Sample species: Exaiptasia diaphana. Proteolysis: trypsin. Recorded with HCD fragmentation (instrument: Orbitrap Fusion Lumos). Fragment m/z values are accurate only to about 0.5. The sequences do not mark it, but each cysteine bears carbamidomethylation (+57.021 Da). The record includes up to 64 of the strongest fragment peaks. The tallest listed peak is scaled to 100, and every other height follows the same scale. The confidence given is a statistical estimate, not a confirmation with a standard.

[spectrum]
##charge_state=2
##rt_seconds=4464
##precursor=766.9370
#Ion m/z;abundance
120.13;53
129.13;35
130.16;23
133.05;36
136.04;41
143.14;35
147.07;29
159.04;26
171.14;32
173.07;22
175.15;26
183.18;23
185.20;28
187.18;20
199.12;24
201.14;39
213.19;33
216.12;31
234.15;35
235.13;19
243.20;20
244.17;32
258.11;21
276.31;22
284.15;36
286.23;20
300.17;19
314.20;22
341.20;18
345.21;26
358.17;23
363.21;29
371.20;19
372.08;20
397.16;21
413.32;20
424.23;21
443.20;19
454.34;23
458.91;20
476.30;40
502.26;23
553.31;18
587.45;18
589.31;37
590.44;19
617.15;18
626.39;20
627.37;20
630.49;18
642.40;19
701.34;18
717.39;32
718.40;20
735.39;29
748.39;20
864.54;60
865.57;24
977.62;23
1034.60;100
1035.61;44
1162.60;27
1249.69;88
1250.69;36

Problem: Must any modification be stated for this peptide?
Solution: No.

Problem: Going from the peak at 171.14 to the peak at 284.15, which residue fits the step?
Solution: Difference 113.01, in line with leucine or isoleucine (L/I) (residue mass 113.08).

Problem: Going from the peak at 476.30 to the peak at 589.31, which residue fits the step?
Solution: The step is 113.01; leucine or isoleucine (L/I) has residue mass 113.08 and matches it.

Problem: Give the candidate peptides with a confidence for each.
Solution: GLISQGLFQLLESK
Posterior probability: 0.99
Runners-up: none found

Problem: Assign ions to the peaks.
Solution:
1034.60 → y9
1249.69 → y11
864.54 → y7
120.13 → imm F
1035.61 → y9 isotope
476.30 → y4
589.31 → y5
284.15 → b3
1250.69 → y11 isotope
129.13 → y1-H2O
234.15 → y2
143.14 → a2
717.39 → y6
171.14 → b2
216.12 → y2-H2O
147.07 → y1
363.21 → y3
1162.60 → y10
345.21 → y3-H2O
865.57 → y7 isotope
977.62 → y8
371.20 → b4
590.44 → y5 isotope

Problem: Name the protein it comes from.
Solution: Vacuolar ATP synthase subunit E (A0A913WTK4), residues 118 to 131.